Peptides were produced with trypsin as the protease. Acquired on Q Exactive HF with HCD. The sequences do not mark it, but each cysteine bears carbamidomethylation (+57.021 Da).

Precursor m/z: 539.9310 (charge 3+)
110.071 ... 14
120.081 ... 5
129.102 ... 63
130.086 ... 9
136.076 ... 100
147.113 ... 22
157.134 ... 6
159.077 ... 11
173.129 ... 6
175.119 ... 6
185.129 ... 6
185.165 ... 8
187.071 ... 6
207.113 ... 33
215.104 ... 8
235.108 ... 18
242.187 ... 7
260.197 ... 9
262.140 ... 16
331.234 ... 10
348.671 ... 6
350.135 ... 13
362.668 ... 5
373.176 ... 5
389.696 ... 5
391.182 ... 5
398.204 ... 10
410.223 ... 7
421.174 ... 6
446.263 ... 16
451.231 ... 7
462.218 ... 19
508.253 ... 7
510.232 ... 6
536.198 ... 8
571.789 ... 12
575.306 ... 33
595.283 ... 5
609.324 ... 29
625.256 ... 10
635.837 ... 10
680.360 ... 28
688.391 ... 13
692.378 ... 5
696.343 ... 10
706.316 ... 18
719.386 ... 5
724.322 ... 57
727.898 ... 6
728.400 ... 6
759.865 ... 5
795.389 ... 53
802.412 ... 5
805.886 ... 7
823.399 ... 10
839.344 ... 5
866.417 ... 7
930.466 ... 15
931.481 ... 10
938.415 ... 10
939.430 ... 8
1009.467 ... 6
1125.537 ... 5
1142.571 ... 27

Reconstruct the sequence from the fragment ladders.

The precursor at m/z 539.9310, charge 3+, has a neutral mass of 1616.771 Da.

Here is the y series, read from the C-terminus and starting from water plus a proton (19.018):
y1 147.113: +128.095 = K
y2 260.197: +113.084 = L/I
y3 331.234: +71.037 = A
y4 446.263: +115.029 = D
y5 609.324: +163.061 = Y
y6 680.360: +71.036 = A
y7 795.389: +115.029 = D
Whole peptide (MH+) minus the last y ion: 822.39 = a gap (residues unknown)

The b ladder begins at 1.007 (a proton) and is read from the N-terminus:
b2 215.104: +214.097 = possibly D + V (order not shown)
b4 451.231: +236.127 = possibly H + V (order not shown)
b5 508.253: +57.022 = G
b6 595.283: +87.030 = S
b7 724.322: +129.039 = E
b8 823.399: +99.077 = V
b9 938.415: +115.016 = D
b10 1009.467: +71.052 = A

Putting the steps together: [gap 214.097][gap 236.127]GSEVDAYDALK. This is not a full sequence. L stands for leucine or isoleucine, which have the same mass.

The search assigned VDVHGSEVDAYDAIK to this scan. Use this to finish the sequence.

214.097 Da is VD, whose residues add up to 214.095.
236.127 Da is VH, whose residues add up to 236.127.
Peptide mass: 1616.768 Da (calculated).

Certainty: 0.99
Annotation: 110.071 H immonium, 129.102 y1-H2O, 130.086 y1-NH3, 136.076 Y immonium, 147.113 y1, 157.134 int AI-CO, 159.077 int DA-CO, 185.129 int AI, 187.071 int DA, 215.104 b2, 242.187 y2-H2O, 260.197 y2, 331.234 y3, 350.135 int DAY, 362.668 b7^2, 398.204 y7^2, 421.174 int AYDA, 446.263 y4, 451.231 b4, 508.253 b5, 595.283 b6, 609.324 y5, 680.360 y6, 706.316 b7-H2O, 724.322 b7, 759.865 y14^2, 795.389 y7, 823.399 b8, 938.415 b9, 1009.467 b10
Likely also present: YALKPNDQILAEDK [z=3] - 235.108 b2, 262.140 y2, 391.182 y3, 462.218 y4, 575.306 y5, 688.391 y6, 802.412 b7, 930.466 b8, 931.481 y8, 1142.571 y10